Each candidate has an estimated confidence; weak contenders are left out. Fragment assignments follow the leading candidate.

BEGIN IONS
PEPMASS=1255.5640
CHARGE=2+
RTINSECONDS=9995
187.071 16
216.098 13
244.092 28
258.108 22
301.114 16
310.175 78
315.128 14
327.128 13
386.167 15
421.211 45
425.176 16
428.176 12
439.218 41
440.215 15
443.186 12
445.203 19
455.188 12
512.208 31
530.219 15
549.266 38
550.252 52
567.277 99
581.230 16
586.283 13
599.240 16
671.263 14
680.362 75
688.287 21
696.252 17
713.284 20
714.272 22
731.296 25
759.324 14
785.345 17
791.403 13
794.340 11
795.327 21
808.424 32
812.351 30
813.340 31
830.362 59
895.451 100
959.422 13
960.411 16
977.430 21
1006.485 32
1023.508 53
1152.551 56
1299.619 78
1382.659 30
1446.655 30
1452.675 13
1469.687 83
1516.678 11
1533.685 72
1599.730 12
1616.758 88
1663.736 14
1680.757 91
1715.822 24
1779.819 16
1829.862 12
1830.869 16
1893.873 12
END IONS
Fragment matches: internal-GE = 187.071; internal-QS = 216.098; internal-GGE = 244.092; internal-EQ = 258.108; internal-GGEG = 301.114; y2 = 310.175; internal-AGGE = 315.128; b5 = 386.167; y3-H2O = 421.211; b6-H2O = 425.176; y3 = 439.218; b6 = 443.186; b7-H2O = 512.208; b7 = 530.219; y4-H2O = 549.266; y4-NH3 = 550.252; y4 = 567.277; b8-H2O = 599.240; y5 = 680.362; b9-H2O = 713.284; b9-NH3 = 714.272; b9 = 731.296; y6 = 808.424; b10-H2O = 812.351; b10-NH3 = 813.340; b10 = 830.362; y7 = 895.451; b11-H2O = 959.422; b11-NH3 = 960.411; b11 = 977.430; y8-NH3 = 1006.485; y8 = 1023.508; y9 = 1152.551; y10 = 1299.619; y11-CH4SO = 1382.659; y11 = 1446.655; y12-CH4SO = 1469.687; y12 = 1533.685; y13-CH4SO = 1616.758; y13-NH3 = 1663.736; y13 = 1680.757; y14-CH4SO = 1715.822; y14 = 1779.819; y15-CH4SO = 1829.862; y15-CH4SO isotope = 1830.869; y15 = 1893.873
Sequences that fit: {"AAGGEGSSNVFSM(ox)FEQSQIQEYK": "99%"}
Molecular formula: C107H160N28O40S | Calculated mass: 2509.1067 Da | Error: +2.7 ppm | Matched intensity: 87% | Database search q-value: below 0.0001 | Observed mass: 2509.113 Da

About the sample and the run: Source organism: Danio rerio. Conditions of this sample: material: whole brain homogenate. Protein cleavage by trypsin. Data were collected on Q Exactive.